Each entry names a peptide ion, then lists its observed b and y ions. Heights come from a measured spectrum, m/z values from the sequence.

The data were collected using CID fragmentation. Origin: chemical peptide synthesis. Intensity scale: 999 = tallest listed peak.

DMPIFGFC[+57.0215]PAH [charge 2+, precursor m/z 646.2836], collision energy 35
[
523.25 ... 999 y9^2
688.29 ... 230 y6
835.36 ... 210 y7
604.28 ... 160 b5
631.27 ... 130 y5
484.20 ... 110 y4
1045.49 ... 110 y9
588.77 ... 100 y10^2
808.37 ... 100 b7
968.40 ... 70 b8
324.17 ... 60 y3
457.21 ... 60 b4
661.30 ... 40 b6
344.13 ... 30 b3
1136.49 ... 30 b10
247.07 ... 20 b2
948.44 ... 20 y8
]

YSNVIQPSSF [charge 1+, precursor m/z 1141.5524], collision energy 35
[
705.36 ... 999 b6
565.26 ... 300 y5
976.47 ... 300 b9
577.30 ... 190 b5
437.20 ... 160 y4
464.21 ... 140 b4
678.35 ... 100 y6
889.44 ... 80 b8
365.15 ... 40 b3
802.41 ... 40 b7
891.46 ... 40 y8
777.41 ... 20 y7
]

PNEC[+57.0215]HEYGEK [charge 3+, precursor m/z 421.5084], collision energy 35
[
583.23 ... 999 y9^2
384.14 ... 457 b6^2
558.71 ... 414 b9^2
526.21 ... 357 y8^2
461.69 ... 342 y7^2
496.24 ... 342 y4
319.62 ... 257 b5^2
494.18 ... 228 b8^2
625.28 ... 214 y5
341.15 ... 171 b3
333.18 ... 157 y3
501.18 ... 143 b4
147.11 ... 114 y1
212.10 ... 114 b2
276.16 ... 114 y2
465.67 ... 114 b7^2
381.67 ... 100 y6^2
638.24 ... 100 b5
167.09 ... 57 y3^2
248.62 ... 57 y4^2
313.15 ... 57 y5^2
762.34 ... 29 y6
767.28 ... 29 b6
138.58 ... 14 y2^2
987.36 ... 14 b8
]

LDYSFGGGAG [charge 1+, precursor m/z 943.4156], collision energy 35
[
868.38 ... 999 b9
626.28 ... 140 b5
797.35 ... 120 b8
740.33 ... 100 b7
552.24 ... 90 y7
465.21 ... 80 y6
683.30 ... 40 b6
715.30 ... 40 y8
830.33 ... 40 y9
]

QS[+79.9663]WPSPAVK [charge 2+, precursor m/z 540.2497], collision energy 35
[
598.36 ... 999 y6
482.14 ... 420 b3
414.27 ... 290 y4
501.30 ... 220 y5
299.68 ... 130 y6^2
784.44 ... 110 y7
392.72 ... 70 y7^2
296.06 ... 30 b2
246.18 ... 20 y2
317.22 ... 20 y3
476.22 ... 20 y8^2
666.23 ... 20 b5
933.39 ... 20 b8
951.43 ... 20 y8
579.20 ... 10 b4
834.32 ... 10 b7
]

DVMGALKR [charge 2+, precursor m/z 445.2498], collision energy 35
[
338.20 ... 999 y6^2
544.36 ... 739 y5
675.40 ... 669 y6
387.74 ... 410 y7^2
215.10 ... 250 b2
416.30 ... 140 y3
487.34 ... 100 y4
175.12 ... 70 y1
272.68 ... 60 y5^2
303.21 ... 50 y2
474.20 ... 50 b5
403.16 ... 40 b4
346.14 ... 30 b3
587.29 ... 30 b6
]

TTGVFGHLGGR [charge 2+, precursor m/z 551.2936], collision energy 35
[
743.39 ... 999 y7
450.25 ... 749 y9^2
596.33 ... 509 y6
899.48 ... 230 y9
402.25 ... 160 y4
500.77 ... 160 y10^2
289.16 ... 130 y3
372.20 ... 130 y7^2
539.30 ... 130 y5
813.43 ... 120 b8
359.19 ... 100 b4
842.46 ... 90 y8
260.12 ... 80 b3
421.74 ... 80 y8^2
700.34 ... 80 b7
203.10 ... 60 b2
506.26 ... 50 b5
175.12 ... 30 y1
270.16 ... 30 y5^2
870.45 ... 30 b9
232.14 ... 20 y2
927.47 ... 10 b10
]

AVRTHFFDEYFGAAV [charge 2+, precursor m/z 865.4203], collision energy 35
[
806.88 ... 999 b14^2
771.36 ... 839 b13^2
735.84 ... 300 b12^2
707.33 ... 160 b11^2
633.80 ... 100 b10^2
1266.59 ... 90 b10
974.48 ... 80 b8
712.39 ... 60 b6
1103.53 ... 60 b9
1413.66 ... 40 b11
552.27 ... 30 b9^2
565.32 ... 30 b5
464.25 ... 20 y5
487.75 ... 20 b8^2
627.31 ... 20 y6
756.36 ... 20 y7
829.90 ... 20 y14^2
651.79 ... 10 y11^2
780.37 ... 10 y13^2
1018.45 ... 10 y9
]

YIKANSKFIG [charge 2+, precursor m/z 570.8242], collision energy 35
[
533.31 ... 999 b9^2
432.75 ... 769 y8^2
476.77 ... 400 b8^2
864.49 ... 300 y8
736.40 ... 250 y7
805.46 ... 240 b7
277.15 ... 140 b2
952.53 ... 110 b8
464.29 ... 100 y4
489.29 ... 100 y9^2
665.36 ... 100 y6
476.29 ... 90 b4
551.32 ... 80 y5
590.33 ... 80 b5
677.36 ... 70 b6
405.25 ... 60 b3
189.12 ... 50 y2
403.23 ... 40 b7^2
336.19 ... 30 y3
368.70 ... 20 y7^2
339.18 ... 10 b6^2
977.58 ... 10 y9
]

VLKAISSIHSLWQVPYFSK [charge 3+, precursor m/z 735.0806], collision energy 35
[
931.99 ... 999 y16^2
996.04 ... 619 y17^2
641.33 ... 599 y5
896.48 ... 480 y15^2
839.93 ... 350 y14^2
1054.54 ... 340 y8
668.39 ... 230 b12^2
696.36 ... 210 y11^2
868.46 ... 210 y7
781.96 ... 180 b14^2
412.29 ... 170 b4
475.30 ... 150 b9^2
525.38 ... 130 b5
812.52 ... 120 b8
1254.65 ... 120 y10
518.81 ... 100 b10^2
575.35 ... 100 b11^2
1029.06 ... 100 b18^2
740.40 ... 90 y6
985.55 ... 90 b17^2
830.48 ... 80 b15^2
699.44 ... 70 b7
1167.62 ... 70 y9
341.25 ... 60 b3
381.21 ... 60 y3
949.58 ... 60 b9
527.77 ... 50 y8^2
544.28 ... 50 y4
612.41 ... 50 b6
1052.58 ... 50 y18^2
752.90 ... 40 y12^2
796.42 ... 40 y13^2
912.01 ... 40 b16^2
234.14 ... 30 y2
627.83 ... 30 y10^2
1036.61 ... 30 b10
1149.70 ... 30 b11
1391.71 ... 30 y11
321.17 ... 20 y5^2
213.16 ... 10 b2
1562.91 ... 10 b14
]

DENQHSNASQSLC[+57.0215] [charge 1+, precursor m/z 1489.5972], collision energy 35
[
896.35 ... 999 b8
1111.44 ... 588 b10
1311.56 ... 500 b12
1003.43 ... 470 y9
711.27 ... 382 b6
624.24 ... 353 b5
825.31 ... 353 b7
1198.47 ... 353 b11
983.38 ... 294 b9
1245.53 ... 176 y11
1374.57 ... 176 y12
866.37 ... 118 y8
779.34 ... 59 y7
487.18 ... 29 b4
]